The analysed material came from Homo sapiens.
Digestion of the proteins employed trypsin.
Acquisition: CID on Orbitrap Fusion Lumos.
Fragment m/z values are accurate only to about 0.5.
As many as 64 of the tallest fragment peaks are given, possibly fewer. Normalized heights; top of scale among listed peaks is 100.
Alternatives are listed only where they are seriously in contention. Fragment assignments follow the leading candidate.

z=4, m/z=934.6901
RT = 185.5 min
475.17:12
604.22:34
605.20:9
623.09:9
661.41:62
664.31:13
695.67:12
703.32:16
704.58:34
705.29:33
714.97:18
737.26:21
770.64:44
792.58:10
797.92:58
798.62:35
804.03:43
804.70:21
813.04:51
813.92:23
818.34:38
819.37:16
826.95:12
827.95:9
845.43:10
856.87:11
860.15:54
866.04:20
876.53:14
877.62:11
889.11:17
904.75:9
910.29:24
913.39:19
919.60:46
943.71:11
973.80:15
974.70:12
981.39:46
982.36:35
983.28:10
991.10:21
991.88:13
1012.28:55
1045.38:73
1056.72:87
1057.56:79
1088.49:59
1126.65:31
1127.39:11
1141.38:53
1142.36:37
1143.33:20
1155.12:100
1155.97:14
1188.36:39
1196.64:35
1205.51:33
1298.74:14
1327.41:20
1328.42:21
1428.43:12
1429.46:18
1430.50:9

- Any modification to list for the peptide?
  Yes. Modification list: a TMT 6/10/11-plex tag on the N-terminus and carbamidomethylation on C20.

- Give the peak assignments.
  [(475.17, "y4"), (604.22, "y5"), (605.20, "y5 13C"), (664.31, "y10(2+)"), (703.32, "y6"), (714.97, "y11(2+)"), (737.26, "b16(3+)"), (770.64, "b10(2+)"), (804.03, "b18(3+)"), (813.04, "y13(2+)"), (818.34, "y7"), (819.37, "y7 13C"), (826.95, "b11(2+)"), (866.04, "b19(3+)"), (876.53, "b12(2+)"), (981.39, "y8"), (982.36, "y8 13C"), (991.10, "b14(2+)"), (1056.72, "b15(2+)"), (1141.38, "y9"), (1142.36, "y9 13C"), (1205.51, "b18(2+)"), (1327.41, "y10"), (1428.43, "y11")]

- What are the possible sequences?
  (tmt)-SMLLNYQHHWIVDNMPVTWC(cam)YDVEDGQR [0.99]

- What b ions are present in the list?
  b10, b11, b12, b14, b15, b16, b18 and b19.

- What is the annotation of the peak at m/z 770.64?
  m/z 770.64 corresponds to b10(2+), i.e. the first 10 residues (SMLLNYQHHW), charge 2+.